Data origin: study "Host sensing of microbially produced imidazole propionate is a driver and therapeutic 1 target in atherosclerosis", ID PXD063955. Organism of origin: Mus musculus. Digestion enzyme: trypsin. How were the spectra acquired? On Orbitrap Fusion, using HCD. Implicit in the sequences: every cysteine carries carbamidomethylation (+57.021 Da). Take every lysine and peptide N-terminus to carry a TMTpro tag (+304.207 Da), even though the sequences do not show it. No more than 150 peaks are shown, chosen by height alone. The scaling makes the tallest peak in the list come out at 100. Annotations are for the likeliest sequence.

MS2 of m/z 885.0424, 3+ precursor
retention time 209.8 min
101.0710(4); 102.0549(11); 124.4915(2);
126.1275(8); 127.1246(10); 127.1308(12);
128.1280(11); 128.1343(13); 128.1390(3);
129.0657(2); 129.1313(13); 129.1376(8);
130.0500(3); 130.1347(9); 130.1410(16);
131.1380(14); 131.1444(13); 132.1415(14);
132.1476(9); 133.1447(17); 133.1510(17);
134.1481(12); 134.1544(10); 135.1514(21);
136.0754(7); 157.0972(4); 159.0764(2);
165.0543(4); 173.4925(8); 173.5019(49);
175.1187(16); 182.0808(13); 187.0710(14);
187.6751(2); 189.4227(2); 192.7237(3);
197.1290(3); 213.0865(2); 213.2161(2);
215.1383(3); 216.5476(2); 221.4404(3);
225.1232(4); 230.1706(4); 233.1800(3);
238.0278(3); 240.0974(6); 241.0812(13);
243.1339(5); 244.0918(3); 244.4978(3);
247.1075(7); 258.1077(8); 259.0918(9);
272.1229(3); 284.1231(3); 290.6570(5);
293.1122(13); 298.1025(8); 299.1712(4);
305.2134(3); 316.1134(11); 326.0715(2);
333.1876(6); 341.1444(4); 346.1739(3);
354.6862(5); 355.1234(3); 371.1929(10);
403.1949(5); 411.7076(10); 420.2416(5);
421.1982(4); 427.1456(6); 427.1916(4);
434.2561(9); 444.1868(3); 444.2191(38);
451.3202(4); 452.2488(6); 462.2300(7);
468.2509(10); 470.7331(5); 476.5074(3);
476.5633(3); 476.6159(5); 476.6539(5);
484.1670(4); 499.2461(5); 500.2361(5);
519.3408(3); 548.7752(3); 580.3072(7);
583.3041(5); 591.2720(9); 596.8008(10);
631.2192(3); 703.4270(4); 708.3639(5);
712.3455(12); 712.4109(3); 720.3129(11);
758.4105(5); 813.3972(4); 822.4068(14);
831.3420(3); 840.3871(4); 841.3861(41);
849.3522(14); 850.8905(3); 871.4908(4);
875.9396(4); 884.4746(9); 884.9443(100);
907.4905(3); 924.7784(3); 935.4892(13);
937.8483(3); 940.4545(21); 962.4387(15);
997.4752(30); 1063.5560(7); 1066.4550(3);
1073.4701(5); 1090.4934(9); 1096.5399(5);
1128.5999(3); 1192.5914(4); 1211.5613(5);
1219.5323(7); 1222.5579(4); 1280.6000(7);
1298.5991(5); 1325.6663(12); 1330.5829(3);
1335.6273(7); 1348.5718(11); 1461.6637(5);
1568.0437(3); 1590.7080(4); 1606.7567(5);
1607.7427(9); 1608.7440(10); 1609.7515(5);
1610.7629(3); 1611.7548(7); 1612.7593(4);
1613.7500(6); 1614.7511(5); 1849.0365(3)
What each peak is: 102.05 immonium E, 126.13 reporter ion, 127.12 reporter ion, 127.13 reporter ion, 128.13 reporter ion, 128.13 reporter ion, 128.14 reporter ion, 129.13 reporter ion, 129.14 reporter ion, 130.13 reporter ion, 130.14 reporter ion, 131.14 reporter ion, 131.14 reporter ion, 132.14 reporter ion, 132.15 reporter ion, 133.14 reporter ion, 133.15 reporter ion, 134.15 reporter ion, 134.15 reporter ion, 135.15 reporter ion, 136.08 immonium Y, 182.08 y1, 244.09 internal GEG, 272.12 internal GVD, 293.11 y2-H2O, 298.10 internal EGE-H2O, 305.21 whole tag, 316.11 internal EGE, 371.19 internal VGVD, 420.24 b1, 583.30 b2, 712.35 b3, 813.40 a4, 841.39 b4, 940.45 b5, 997.48 b6, 1096.54 b7, 1211.56 b8, 1280.60 b9-H2O, 1298.60 b9
Ranked matches:
#1 DYEEVGVDSVEGEGEEEGEEY: very strong, 99%
Monoisotopic mass: 2652.1047 Da
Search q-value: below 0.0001
Neutral mass: 2652.105 Da
Residues the ladder does not order: V10-E20
Probably mixed in: M[Oxidation]QQNIQELEEQLEEEESAR, charge 3, m/z 885.09; its peaks: 175.12 y1, 333.19 y3, 462.23 y4, 580.31 b2, 591.27 y5, 708.36 b3, 720.31 y6, 822.41 b4, 849.35 y7, 935.49 b5, 962.44 y8, 1090.49 y9, 1192.59 b7, 1219.53 y10, 1348.57 y11, 1461.66 y12, 1590.71 y13